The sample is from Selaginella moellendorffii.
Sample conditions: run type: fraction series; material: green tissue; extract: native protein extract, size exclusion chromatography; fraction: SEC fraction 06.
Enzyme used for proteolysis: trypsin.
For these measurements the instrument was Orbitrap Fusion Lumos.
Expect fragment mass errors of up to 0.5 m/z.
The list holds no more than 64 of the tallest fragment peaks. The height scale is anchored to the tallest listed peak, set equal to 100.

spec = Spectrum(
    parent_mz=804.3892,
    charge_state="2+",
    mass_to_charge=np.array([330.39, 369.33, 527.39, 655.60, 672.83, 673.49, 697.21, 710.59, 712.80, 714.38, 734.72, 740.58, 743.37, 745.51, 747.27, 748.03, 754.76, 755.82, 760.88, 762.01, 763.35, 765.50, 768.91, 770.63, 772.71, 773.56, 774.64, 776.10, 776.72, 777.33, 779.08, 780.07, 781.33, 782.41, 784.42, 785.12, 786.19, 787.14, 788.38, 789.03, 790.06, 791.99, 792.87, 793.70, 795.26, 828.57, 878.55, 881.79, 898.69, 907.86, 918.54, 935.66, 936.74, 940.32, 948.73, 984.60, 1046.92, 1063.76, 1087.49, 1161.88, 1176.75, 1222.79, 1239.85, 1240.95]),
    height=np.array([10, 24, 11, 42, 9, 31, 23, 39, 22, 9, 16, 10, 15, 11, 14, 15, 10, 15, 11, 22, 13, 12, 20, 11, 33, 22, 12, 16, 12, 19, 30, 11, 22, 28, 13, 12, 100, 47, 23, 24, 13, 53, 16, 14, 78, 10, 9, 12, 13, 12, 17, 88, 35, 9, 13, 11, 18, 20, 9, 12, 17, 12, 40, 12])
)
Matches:
1) SQSELQPQPEDPPR: 0.99
Elemental formula: C67H106N20O26
Calculated mass: 1606.7587 Da
Mass error: +3.2 ppm
Matched intensity: 36%
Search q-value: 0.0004
Matched peaks:
369.33 → y3
710.59 → y6
935.66 → y8
1063.76 → y9
1176.75 → y10
697.21 → y12 2+
673.49 → b6
770.63 → b7
898.69 → b8
1239.85 → b11
527.39 → b5-H2O
655.60 → b6-H2O
1222.79 → b11-NH3
795.26 → parent-H2O 2+
936.74 → y8 isotope
1240.95 → b11 isotope